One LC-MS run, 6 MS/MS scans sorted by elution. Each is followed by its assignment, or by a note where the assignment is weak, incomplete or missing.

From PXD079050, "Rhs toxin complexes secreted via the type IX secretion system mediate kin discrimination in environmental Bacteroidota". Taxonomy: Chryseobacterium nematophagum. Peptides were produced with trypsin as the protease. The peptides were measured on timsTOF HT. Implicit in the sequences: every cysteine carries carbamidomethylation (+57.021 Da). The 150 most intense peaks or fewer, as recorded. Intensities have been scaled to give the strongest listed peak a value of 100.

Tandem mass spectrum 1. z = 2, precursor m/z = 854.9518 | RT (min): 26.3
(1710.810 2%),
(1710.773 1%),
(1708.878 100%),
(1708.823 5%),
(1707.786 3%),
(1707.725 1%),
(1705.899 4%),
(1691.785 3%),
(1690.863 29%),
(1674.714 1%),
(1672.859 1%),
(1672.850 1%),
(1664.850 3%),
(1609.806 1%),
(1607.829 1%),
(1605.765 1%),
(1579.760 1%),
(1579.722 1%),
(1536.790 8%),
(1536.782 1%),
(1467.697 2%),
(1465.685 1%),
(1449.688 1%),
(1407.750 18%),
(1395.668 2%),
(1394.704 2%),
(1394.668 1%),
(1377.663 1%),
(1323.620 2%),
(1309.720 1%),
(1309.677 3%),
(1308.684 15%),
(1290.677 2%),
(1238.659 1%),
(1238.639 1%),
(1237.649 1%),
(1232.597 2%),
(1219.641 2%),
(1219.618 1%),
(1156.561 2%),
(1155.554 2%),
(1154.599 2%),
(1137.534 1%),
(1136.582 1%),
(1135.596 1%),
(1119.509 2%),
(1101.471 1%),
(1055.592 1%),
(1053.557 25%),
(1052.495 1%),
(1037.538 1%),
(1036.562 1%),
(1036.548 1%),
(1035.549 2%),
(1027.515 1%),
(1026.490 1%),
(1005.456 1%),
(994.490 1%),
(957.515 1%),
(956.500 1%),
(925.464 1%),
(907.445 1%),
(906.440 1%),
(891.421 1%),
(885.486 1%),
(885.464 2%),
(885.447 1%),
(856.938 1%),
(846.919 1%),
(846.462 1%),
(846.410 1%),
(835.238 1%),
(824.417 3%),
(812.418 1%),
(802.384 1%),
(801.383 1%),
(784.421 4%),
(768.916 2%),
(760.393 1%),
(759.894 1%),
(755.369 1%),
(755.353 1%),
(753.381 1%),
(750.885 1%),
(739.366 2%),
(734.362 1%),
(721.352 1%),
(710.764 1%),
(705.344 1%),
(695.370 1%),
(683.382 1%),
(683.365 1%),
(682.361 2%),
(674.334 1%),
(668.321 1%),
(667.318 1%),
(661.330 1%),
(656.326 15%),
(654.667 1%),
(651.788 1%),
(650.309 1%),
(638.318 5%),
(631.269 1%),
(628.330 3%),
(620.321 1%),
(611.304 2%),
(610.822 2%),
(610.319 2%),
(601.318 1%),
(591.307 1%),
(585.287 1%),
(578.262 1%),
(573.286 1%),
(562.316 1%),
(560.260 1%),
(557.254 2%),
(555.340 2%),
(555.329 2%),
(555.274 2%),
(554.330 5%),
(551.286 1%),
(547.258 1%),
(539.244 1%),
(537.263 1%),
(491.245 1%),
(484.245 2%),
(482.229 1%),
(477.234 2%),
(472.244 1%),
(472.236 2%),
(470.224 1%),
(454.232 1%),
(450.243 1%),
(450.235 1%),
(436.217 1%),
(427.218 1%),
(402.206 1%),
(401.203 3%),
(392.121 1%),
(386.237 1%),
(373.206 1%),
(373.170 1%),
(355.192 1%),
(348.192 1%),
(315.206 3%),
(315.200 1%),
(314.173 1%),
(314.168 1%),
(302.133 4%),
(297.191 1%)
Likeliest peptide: TAEVAT[Dehydrated]TPATTEPAAPAK 85% or TAEVATT[Dehydrated]PATTEPAAPAK 5%
Localization is not certain.
Mods: dehydration on T6
Theoretical neutral mass: 1707.8679 Da
Explained intensity: 67%
Taxon: Chryseobacterium nematophagum
Neutral mass: 1707.889 Da
Order taken from the database: P13-A14, P16-K18
Interpreted peaks (best match): 297.191 = y3-H2O; 302.133 = b3; 315.200 = y3; 373.206 = a4; 386.237 = y4; 401.203 = b4; 402.206 = b4 iso1; 454.232 = b5-H2O; 472.236 = b5; 537.263 = b6-H2O; 554.330 = y6; 555.274 = b6; 555.329 = y6 iso1; 610.319 = y13-H2O++; 610.822 = y13-H2O++ iso1; 628.330 = a7; 638.318 = b7-H2O; 656.326 = b7; 683.382 = y7; 695.370 = y15-H2O++; 753.381 = b8; 759.894 = y16-H2O++; 760.393 = y16-H2O++ iso1; 784.421 = y8; 824.417 = b9; 885.464 = y9; 925.464 = b10; 956.500 = y10; 1026.490 = b11; 1035.549 = y11-H2O; 1036.548 = y11-H2O iso1; 1053.557 = y11; 1136.582 = y12-H2O; 1137.534 = b12-H2O; 1154.599 = y12; 1155.554 = b12; 1156.561 = b12 iso1; 1219.641 = y13-H2O; 1237.649 = y13; 1238.659 = y13 iso1; 1290.677 = y14-H2O; 1308.684 = y14; 1309.677 = y14 iso1; 1323.620 = b14; 1394.668 = b15; 1395.668 = b15 iso1; 1407.750 = y15; 1536.790 = y16; 1607.829 = y17; 1708.878 = p

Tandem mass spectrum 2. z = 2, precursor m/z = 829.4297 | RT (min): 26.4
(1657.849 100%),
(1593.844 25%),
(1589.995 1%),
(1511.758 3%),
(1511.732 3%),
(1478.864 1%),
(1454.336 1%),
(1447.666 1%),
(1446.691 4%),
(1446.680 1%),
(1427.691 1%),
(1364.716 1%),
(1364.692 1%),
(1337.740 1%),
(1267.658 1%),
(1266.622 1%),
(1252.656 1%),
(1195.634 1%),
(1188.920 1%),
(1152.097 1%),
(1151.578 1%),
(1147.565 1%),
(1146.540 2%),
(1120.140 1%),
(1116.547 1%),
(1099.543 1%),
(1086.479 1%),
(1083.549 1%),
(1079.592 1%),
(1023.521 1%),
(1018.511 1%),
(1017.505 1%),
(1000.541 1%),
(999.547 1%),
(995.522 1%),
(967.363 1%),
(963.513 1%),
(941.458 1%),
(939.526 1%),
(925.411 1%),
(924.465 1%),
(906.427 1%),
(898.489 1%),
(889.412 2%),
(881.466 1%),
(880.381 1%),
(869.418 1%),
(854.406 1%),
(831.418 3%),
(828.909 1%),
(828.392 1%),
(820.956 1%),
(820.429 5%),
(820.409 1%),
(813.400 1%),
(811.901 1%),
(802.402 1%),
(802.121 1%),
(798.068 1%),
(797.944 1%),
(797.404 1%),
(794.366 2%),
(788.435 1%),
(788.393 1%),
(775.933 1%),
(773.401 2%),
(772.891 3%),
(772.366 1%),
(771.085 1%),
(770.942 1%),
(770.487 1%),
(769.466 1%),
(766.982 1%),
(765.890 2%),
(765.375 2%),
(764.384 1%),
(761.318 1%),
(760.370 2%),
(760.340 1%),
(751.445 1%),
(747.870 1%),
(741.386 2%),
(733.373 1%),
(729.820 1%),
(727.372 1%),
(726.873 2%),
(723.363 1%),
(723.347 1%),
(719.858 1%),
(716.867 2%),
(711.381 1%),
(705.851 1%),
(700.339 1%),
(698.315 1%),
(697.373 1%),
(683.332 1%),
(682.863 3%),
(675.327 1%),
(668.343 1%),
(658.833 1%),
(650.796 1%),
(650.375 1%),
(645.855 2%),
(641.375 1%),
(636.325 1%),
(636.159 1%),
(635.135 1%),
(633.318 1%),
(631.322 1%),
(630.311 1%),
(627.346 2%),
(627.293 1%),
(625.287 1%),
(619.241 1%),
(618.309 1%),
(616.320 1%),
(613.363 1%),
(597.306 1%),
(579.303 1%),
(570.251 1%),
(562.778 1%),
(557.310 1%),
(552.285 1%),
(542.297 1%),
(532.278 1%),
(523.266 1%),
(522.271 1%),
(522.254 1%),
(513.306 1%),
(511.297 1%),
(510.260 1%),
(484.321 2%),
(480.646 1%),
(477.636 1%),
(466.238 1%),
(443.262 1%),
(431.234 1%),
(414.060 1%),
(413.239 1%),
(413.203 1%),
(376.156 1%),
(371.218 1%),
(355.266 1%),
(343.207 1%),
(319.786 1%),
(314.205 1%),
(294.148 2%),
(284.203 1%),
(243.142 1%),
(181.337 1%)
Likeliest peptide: LVEGIEKETHQ[Deamidated]VM[Oxidation]K 90%
Mods: deamidation on Q11 and oxidation on M13
Theoretical neutral mass: 1656.8393 Da
Explained intensity: 51%
Taxon: Chryseobacterium nematophagum
Neutral mass: 1656.845 Da
Order taken from the database: none
Interpreted peaks: 294.148 = y2; 314.205 = a3; 522.254 = y4; 630.311 = y10++; 633.318 = b11++; 658.833 = y11++; 682.863 = b12++; 723.363 = y12++; 747.870 = b13-NH3++; 751.445 = b7-H2O; 760.370 = y6; 764.384 = y13-NH3++; 772.891 = y13++; 820.429 = p-H2O++; 881.466 = b8-NH3; 889.412 = y7; 898.489 = b8; 999.547 = b9; 1017.505 = y8; 1018.511 = y8 iso1; 1146.540 = y9; 1195.634 = y10-CH4SO; 1252.656 = y11-CH4SO; 1364.716 = b12; 1427.691 = y12-H2O; 1511.732 = b13; 1657.849 = p

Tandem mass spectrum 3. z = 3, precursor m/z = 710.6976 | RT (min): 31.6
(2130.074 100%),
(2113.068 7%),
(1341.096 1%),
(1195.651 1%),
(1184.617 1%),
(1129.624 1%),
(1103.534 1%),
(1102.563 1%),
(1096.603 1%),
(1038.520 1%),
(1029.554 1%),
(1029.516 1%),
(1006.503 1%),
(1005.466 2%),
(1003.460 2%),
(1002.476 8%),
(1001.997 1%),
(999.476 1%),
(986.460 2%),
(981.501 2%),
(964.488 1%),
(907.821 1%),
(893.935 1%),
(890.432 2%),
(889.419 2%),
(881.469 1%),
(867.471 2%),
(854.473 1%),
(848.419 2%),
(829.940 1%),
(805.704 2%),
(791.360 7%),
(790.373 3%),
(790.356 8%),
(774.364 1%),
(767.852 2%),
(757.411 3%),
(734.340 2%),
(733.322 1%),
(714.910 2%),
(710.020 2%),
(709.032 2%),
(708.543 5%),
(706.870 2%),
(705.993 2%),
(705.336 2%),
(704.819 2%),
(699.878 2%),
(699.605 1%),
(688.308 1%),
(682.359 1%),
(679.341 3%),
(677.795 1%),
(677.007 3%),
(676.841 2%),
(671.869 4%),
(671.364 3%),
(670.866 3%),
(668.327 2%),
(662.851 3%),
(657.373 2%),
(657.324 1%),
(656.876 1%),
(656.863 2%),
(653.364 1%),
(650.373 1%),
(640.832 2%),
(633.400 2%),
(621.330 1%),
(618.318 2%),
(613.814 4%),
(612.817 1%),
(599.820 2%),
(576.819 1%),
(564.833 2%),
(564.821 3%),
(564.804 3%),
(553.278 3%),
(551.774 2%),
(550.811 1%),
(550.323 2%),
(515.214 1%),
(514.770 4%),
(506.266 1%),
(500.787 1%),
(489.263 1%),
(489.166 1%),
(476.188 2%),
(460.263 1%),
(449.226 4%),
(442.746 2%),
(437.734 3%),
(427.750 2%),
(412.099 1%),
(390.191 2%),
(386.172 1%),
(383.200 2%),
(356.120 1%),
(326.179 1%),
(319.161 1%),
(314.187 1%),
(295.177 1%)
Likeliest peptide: KPSPDKEVFVNVGDEVAN[Deamidated]GK 80% or anything else 20%
Neutral mass: 2129.071 Da
Interpreted peaks: 295.177 = b3-H2O; 319.161 = y3; 383.200 = b7-NH3++; 390.191 = y4; 489.263 = y5; 506.266 = b9-NH3++; 514.770 = b9++; 551.774 = y11++; 612.817 = b11-NH3++; 618.318 = y6; 621.330 = b11++; 653.364 = b6; 670.866 = b12++; 671.364 = b12++ iso1; 671.869 = b12++ iso2; 733.322 = y7; 790.356 = y8; 791.360 = y8 iso1; 881.469 = b8; 889.419 = y9; 986.460 = y10-NH3; 1003.460 = y10; 2130.074 = p

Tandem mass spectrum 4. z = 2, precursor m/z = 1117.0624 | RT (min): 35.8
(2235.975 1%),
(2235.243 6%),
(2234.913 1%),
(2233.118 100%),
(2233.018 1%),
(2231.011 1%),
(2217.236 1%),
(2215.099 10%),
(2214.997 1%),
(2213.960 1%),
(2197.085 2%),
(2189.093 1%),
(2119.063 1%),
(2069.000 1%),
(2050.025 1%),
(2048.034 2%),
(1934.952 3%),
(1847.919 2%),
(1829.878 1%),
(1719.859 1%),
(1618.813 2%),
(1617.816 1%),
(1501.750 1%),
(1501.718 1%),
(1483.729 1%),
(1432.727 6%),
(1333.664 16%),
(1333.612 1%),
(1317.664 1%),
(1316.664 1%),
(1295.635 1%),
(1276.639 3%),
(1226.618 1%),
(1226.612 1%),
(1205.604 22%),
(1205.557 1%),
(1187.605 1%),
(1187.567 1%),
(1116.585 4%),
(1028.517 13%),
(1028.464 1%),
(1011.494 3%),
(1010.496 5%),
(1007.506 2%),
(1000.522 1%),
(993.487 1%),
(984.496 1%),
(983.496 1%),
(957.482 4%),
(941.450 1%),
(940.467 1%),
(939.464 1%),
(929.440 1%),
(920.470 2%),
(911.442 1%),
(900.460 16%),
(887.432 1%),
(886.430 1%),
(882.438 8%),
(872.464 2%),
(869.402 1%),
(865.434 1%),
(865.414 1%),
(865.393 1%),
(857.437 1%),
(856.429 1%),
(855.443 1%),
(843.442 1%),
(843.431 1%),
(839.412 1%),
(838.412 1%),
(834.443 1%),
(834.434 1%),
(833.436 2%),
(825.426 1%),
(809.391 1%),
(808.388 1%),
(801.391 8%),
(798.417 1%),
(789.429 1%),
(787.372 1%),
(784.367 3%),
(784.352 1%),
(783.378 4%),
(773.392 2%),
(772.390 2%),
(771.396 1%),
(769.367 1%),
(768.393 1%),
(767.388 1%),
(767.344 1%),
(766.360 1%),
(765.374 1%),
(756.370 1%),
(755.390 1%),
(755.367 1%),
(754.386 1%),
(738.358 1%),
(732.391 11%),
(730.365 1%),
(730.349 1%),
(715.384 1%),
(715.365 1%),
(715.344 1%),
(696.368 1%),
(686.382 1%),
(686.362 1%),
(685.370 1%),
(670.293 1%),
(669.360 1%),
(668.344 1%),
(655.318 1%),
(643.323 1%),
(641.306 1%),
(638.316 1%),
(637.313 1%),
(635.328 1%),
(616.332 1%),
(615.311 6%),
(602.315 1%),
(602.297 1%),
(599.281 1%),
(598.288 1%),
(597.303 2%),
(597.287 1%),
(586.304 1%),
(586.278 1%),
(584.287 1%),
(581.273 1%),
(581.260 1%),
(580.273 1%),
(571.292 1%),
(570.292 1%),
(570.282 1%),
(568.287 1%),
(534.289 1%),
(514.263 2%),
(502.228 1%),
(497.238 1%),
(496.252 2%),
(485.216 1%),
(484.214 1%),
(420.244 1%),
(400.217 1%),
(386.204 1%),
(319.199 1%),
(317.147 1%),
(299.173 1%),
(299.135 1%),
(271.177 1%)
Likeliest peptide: none found
Neutral mass: 2232.110 Da

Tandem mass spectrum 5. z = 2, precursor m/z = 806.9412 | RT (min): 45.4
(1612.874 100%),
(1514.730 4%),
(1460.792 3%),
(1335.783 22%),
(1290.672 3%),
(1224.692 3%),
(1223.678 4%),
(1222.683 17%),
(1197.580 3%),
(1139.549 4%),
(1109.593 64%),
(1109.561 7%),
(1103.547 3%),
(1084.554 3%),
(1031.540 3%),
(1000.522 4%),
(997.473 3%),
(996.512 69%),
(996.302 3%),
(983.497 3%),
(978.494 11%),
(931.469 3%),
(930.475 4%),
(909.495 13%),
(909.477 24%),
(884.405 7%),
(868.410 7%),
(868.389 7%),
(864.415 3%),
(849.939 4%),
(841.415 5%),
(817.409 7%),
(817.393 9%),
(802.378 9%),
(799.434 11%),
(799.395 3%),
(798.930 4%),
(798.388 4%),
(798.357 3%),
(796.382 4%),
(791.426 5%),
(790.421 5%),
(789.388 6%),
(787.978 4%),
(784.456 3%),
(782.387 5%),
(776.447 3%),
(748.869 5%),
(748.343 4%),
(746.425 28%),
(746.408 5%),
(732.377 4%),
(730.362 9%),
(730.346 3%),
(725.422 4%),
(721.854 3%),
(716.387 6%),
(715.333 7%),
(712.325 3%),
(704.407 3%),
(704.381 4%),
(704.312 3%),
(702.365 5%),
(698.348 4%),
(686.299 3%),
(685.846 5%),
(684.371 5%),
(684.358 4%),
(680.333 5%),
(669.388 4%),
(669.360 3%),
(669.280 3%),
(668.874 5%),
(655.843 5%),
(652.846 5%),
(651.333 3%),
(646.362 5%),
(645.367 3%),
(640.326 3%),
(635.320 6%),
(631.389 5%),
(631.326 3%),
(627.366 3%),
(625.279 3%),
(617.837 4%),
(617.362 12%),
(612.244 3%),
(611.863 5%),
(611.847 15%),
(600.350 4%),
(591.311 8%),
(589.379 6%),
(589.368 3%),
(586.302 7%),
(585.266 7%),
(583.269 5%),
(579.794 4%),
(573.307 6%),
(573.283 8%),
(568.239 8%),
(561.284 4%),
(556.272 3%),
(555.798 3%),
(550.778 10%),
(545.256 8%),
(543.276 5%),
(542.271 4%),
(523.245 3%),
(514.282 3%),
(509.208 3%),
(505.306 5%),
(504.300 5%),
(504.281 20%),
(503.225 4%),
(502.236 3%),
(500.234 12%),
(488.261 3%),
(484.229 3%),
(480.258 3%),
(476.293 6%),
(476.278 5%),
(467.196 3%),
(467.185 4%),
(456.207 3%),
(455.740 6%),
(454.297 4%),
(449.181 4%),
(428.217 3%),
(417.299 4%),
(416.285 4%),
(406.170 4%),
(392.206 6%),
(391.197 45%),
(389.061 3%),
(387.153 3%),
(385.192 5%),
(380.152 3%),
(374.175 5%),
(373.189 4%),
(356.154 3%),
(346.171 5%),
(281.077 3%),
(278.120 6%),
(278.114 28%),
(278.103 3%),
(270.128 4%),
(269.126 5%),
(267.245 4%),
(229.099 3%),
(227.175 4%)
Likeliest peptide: YNILLSYTNDIRK 50% or YNLLLSYTNDIRK 50%
Leucine and isoleucine cannot be told apart here.
Neutral mass: 1611.868 Da
Interpreted peaks (best match): 278.114 = b2; 373.189 = b3-H2O; 374.175 = b3-NH3; 391.197 = b3; 504.281 = b4; 589.368 = a5; 611.847 = y10++; 617.362 = b5; 645.367 = y5; 746.408 = y6; 909.477 = y7; 978.494 = y8-H2O; 996.512 = y8; 1109.593 = y9; 1197.580 = b10; 1222.683 = y10; 1223.678 = y10 iso1; 1224.692 = y10 iso2; 1612.874 = p

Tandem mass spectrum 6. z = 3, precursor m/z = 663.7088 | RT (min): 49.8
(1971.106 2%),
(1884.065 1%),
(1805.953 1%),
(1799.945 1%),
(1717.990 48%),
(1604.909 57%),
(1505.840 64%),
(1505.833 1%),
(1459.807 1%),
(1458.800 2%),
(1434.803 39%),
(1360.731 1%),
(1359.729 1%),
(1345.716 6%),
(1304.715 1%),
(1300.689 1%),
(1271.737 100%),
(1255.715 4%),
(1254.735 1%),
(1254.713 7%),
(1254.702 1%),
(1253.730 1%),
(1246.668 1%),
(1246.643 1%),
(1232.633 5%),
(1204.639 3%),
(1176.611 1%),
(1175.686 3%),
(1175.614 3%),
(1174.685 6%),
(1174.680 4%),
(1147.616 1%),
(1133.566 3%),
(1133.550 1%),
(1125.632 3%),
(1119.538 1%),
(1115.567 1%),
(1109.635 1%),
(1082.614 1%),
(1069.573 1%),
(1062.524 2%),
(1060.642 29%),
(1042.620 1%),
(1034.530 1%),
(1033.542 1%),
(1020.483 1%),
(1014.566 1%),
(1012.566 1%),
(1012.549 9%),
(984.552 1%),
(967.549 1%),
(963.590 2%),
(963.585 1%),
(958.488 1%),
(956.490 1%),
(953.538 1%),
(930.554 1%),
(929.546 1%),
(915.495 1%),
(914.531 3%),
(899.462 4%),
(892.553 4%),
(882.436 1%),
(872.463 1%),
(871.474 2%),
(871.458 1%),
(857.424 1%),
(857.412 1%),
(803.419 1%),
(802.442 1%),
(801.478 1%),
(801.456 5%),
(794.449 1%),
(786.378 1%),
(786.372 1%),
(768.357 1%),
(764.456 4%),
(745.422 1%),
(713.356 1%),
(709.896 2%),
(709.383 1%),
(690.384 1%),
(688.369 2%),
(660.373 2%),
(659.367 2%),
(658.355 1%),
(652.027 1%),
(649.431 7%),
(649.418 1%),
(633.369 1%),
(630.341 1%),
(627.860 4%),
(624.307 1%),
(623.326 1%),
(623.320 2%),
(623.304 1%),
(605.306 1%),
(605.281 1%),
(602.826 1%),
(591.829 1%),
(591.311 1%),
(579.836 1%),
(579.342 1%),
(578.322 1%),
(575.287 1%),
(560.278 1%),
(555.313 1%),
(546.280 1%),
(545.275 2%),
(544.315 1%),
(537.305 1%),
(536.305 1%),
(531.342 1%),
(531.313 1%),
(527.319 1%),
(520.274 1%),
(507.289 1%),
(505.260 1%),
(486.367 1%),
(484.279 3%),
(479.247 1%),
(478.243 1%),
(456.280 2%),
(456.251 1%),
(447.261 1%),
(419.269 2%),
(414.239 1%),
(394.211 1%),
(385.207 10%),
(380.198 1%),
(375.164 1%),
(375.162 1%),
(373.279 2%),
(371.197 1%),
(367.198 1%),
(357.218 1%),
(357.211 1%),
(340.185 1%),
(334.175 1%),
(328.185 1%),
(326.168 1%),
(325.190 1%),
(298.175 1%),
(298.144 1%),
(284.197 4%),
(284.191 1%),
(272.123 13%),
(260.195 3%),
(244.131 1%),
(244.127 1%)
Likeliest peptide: DGVLVAYPNPAKDYLIIK 99%
Mods: none
Theoretical neutral mass: 1988.0983 Da
Explained intensity: 76%
Neutral mass: 1988.105 Da
Specificity: one end was not made by the enzyme
Order taken from the database: D1-V3, I17-K18
Interpreted peaks: 244.131 = a3; 260.195 = y2; 272.123 = b3; 284.197 = internal LVA; 334.175 = internal VAY; 357.211 = a4; 367.198 = b4-H2O; 373.279 = y3; 375.164 = internal YPN; 385.207 = b4; 447.261 = internal LVAY; 456.280 = a5; 484.279 = b5; 486.367 = y4; 520.274 = internal KDYL; 527.319 = a6; 555.313 = b6; 575.287 = internal PAKDY; 623.320 = internal PNPAKD; 627.860 = y11-NH3++; 649.431 = y5; 688.369 = internal PAKDYL; 764.456 = y6; 794.449 = y14-NH3++; 892.553 = y7; 963.590 = y8; 1060.642 = y9; 1174.685 = y10; 1175.686 = y10 iso1; 1253.730 = y11-H2O; 1254.713 = y11-NH3; 1254.735 = y11-H2O iso1; 1255.715 = y11-NH3 iso1; 1271.737 = y11; 1434.803 = y12; 1505.840 = y13; 1604.909 = y14; 1717.990 = y15